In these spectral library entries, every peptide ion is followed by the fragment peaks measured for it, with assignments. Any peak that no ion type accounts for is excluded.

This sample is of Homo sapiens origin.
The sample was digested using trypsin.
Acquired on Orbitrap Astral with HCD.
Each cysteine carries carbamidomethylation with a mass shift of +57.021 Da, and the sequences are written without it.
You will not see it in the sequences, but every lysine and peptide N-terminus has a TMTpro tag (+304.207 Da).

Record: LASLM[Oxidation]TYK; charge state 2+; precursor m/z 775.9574
305.216  17 "cleaved tag"
390.307  26 "a1"
418.299  88 "b1"
451.320  70 "y1"
489.336  41 "b2"
576.365  74 "b3"
614.380  56 "y2"
689.445  16 "b4"
715.429  56 "y3"
743.957  100 "prec-CH4SO 2+"
798.468  50 "y4-CH4SO"
873.529  28 "b6-CH4SO"
1069.617  20 "y7-CH4SO"
1082.598  17 "b7-H2O"
Chance of being right: 0.99

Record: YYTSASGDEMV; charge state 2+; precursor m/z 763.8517
118.086  7 "y1"
136.075  16 "imm Y"
249.127  24 "y2"
260.087  70 "int(SGD)"
302.098  27 "int(GDE)"
305.213  40 "cleaved tag"
376.115  7 "int(DEM)"
389.131  16 "int(SGDE)"
440.284  52 "a1"
468.277  100 "b1"
631.341  57 "b2"
704.394  11 "a3"
714.382  18 "b3-H2O"
732.389  91 "b3"
791.425  11 "a4"
801.409  65 "b4-H2O"
819.422  54 "b4"
890.454  75 "b5"
949.501  10 "a6"
977.495  28 "b6"
1149.537  69 "b8"
1278.579  17 "b9"
Chance of being right: 0.99

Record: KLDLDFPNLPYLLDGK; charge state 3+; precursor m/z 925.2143
120.081  3 "imm F"
136.075  5 "imm Y"
184.109  3 "int(PN-CO)"
212.102  16 "int(PN)"
233.129  8 "int(PY-CO)"
261.121  14 "int(PY)"
305.214  7 "cleaved tag"
325.185  4 "int(PNL)"
359.170  3 "int(FPN)"
374.206  9 "int(LPY)"
483.312  8 "b3 2+"
487.291  3 "int(LPYL)"
508.343  28 "y2"
597.371  100 "b5 2+"
623.370  33 "y3"
670.902  79 "b6 2+"
718.438  6 "y4-H2O"
736.453  26 "y4"
737.514  8 "b1"
767.442  8 "b8-H2O 2+"
776.455  22 "b8 2+"
849.535  10 "y5"
850.597  3 "b2"
954.539  5 "b11-NH3 2+"
1012.604  3 "y6"
1109.657  25 "y7"
1193.751  19 "b5"
1340.825  8 "b6"
1551.897  3 "b8"
1580.914  6 "y11"
Chance of being right: 0.99

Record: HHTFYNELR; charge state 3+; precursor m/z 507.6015
110.071  100 "imm H"
112.087  2 "imm R-NH3"
120.080  2 "imm F"
136.075  2 "imm Y"
158.092  5 "y1-NH3"
175.119  19 "y1"
244.094  3 "int(NE)"
271.175  2 "y2-NH3"
288.203  20 "y2"
305.214  2 "cleaved tag"
340.693  3 "b3 2+"
407.159  1 "int(YNE)"
414.229  1 "b4 2+"
514.259  3 "y4-NH3"
531.262  5 "y8-H2O 2+"
531.288  6 "y4"
540.269  2 "y8 2+"
617.299  2 "b7 2+"
694.351  6 "y5"
841.420  21 "y6"
924.456  9 "y7-H2O"
1061.515  10 "y8-H2O"
1062.496  1 "y8-NH3"
1079.526  1 "y8"
1086.541  3 "b6-H2O"
Chance of being right: 0.99